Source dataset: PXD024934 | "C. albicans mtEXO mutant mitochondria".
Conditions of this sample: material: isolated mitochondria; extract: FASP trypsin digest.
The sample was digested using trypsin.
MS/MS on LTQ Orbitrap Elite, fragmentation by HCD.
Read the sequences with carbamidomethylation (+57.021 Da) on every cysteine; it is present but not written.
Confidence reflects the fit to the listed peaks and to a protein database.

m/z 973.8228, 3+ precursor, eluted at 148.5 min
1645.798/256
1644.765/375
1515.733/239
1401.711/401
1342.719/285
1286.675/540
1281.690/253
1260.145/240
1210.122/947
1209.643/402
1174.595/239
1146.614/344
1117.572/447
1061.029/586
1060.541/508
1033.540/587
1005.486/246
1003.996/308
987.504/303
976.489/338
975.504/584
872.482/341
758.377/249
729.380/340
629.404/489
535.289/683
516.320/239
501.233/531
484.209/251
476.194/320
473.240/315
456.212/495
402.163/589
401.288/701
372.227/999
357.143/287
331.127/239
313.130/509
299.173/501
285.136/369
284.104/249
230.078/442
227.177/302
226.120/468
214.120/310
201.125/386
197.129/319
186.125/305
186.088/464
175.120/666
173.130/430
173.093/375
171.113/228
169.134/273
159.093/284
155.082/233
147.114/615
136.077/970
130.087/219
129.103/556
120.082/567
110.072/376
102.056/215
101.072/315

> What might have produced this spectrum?
ATDNVGQLLSYIENN(deam)GNKDQDIDLLR (95%)

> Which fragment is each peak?
101.072 immonium Q | 102.056 immonium E | 136.077 immonium Y | 155.082 b(2)-H2O | 173.093 b(2) | 175.120 y(1) | 299.173 int GQL | 331.127 int TDN | 401.288 y(3) | 402.163 b(4) | 473.240 a(5) | 484.209 b(5)-NH3 | 501.233 b(5) | 516.320 y(4) | 629.404 y(5) | 758.377 y(13)++ | 872.482 y(7) | 987.504 y(8) | 1061.029 y(18)++ | 1117.572 y(19)++ | 1210.122 y(21)++ | 1286.675 y(11) | 1401.711 y(12) | 1515.733 y(13)

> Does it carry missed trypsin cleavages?
Cleavage was missed after K18, for a total of 1.

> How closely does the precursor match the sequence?
Calc. m/z 973.8159, error +7.1 ppm.